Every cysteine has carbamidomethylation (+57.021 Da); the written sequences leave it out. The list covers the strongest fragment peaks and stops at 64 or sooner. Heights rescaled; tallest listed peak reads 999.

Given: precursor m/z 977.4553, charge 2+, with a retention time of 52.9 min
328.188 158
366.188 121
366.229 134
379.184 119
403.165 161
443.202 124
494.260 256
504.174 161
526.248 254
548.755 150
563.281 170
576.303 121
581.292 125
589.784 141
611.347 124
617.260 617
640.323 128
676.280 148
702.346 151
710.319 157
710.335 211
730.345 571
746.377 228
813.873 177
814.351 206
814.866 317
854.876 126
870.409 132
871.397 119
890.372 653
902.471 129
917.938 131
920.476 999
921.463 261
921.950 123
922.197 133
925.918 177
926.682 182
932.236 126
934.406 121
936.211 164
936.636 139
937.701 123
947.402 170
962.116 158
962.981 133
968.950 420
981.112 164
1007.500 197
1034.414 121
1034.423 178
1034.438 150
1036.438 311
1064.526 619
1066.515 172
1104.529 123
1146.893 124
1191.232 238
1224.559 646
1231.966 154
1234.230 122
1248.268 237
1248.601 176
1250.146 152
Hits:
1. DVICELCGSPLSEEAFK - firm, 99%
Explained intensity: 47% | Species: Candidatus Lokiarchaeum
Ions assigned:
920.48: y8
890.37: b7
1224.56: y11
1064.53: y10
617.26: b5
730.35: b6
968.95: p-17^2
494.26: y4
710.34: y6
1007.50: y9
1034.42: b9
813.87: y14^2
947.40: b8
403.17: internal ICE
328.19: b3
702.35: a6
870.41: y15^2
902.47: y8-18

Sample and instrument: Organism(s): Candidatus Lokiarchaeum ossiferum. Conditions of this sample: material: formaldehyde-crosslinked cell lysate; treatment: anti-Lokiactin antibody pull-down; extract: immunoprecipitation, on-bead digest. Digestion protease: trypsin. Source instrument: timsTOF HT.